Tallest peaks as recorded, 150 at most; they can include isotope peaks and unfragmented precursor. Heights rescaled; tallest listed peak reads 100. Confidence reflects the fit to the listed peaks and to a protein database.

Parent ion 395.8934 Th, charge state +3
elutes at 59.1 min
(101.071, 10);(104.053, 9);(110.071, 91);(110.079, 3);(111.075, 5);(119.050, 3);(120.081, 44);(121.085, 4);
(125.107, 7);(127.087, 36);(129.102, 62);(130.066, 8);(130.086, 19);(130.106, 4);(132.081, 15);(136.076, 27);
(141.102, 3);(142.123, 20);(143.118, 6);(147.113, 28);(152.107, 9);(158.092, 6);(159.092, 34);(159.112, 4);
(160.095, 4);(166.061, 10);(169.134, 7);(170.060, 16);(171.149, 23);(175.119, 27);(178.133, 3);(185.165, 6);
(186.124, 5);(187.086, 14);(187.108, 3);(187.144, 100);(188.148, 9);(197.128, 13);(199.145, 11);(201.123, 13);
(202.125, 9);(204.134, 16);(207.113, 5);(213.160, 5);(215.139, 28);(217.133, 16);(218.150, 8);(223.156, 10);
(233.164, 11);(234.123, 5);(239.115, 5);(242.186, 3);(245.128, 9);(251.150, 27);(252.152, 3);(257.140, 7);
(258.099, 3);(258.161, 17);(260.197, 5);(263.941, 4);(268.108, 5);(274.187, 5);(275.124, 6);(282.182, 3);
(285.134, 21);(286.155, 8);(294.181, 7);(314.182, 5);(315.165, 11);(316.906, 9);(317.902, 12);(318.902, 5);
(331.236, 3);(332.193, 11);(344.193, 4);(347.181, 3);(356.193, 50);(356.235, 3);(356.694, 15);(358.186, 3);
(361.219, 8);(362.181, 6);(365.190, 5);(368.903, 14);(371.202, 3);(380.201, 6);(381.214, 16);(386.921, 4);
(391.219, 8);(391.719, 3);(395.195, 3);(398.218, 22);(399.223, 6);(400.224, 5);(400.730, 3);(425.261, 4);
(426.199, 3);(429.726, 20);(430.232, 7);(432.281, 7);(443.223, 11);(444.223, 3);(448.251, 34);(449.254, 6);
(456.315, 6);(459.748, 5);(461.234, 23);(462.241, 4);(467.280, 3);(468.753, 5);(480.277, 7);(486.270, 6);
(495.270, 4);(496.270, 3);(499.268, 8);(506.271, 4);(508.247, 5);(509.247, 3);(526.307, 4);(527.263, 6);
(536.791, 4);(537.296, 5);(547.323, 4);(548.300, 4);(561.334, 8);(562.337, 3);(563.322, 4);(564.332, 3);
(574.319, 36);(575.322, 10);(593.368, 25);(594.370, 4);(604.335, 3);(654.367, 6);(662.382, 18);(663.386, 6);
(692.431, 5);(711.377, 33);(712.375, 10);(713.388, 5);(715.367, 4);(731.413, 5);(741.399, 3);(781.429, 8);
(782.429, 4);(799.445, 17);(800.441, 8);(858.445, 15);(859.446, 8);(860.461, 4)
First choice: LTLFHIEQGK (firm, 99%)
Molecular formula: C55H88N14O15 | Mass error: +2.5 ppm | Explained intensity: 46% | Cleavages seen: 9 of 9 | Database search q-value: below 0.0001 | Taxon: Homo sapiens | Observed mass: 1184.658 Da | Order not shown by the fragments: none
Peak annotations:
- immonium Q, 101.071
- immonium H, 110.071
- immonium H M+1, 111.075
- immonium F, 120.081
- immonium F M+1, 121.085
- y1-H2O, 129.102
- y1-NH3, 130.086
- y1-H2O M+1, 130.106
- y1, 147.113
- y2-H2O, 186.124
- y2-NH3, 187.108
- a2, 187.144
- a2 M+1, 188.148
- b2-H2O, 197.128
- y2, 204.134
- b2, 215.139
- y3-H2O, 314.182
- y3-NH3, 315.165
- y3, 332.193
- y6^2+, 356.193
- y6^2+ M+1, 356.694
- internal-LFH, 398.218
- internal-LFH M+1, 399.223
- y7^2+, 429.726
- y7^2+ M+1, 430.232
- y4-H2O, 443.223
- y4-H2O M+1, 444.223
- y4, 461.234
- y4 M+1, 462.241
- y8^2+, 486.270
- internal-TLFH, 499.268
- internal-HIEQ, 508.247
- internal-HIEQ M+1, 509.247
- internal-FHIE, 527.263
- y9^2+, 536.791
- y9^2+ M+1, 537.296
- y5, 574.319
- y5 M+1, 575.322
- y6, 711.377
- y6 M+1, 712.375
- y7, 858.445
- y7 M+1, 859.446
Looks chimeric with: IHNLTAYLQTLHR (4+), giving y1 175.119, b2 251.150, b3 365.190, y3 425.261, y4 526.307, y5 654.367

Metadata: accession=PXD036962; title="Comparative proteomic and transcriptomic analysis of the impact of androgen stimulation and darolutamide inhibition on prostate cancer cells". Sample source (organism): Homo sapiens. Digestion: trypsin. Recorded with HCD fragmentation (instrument: Q Exactive Plus).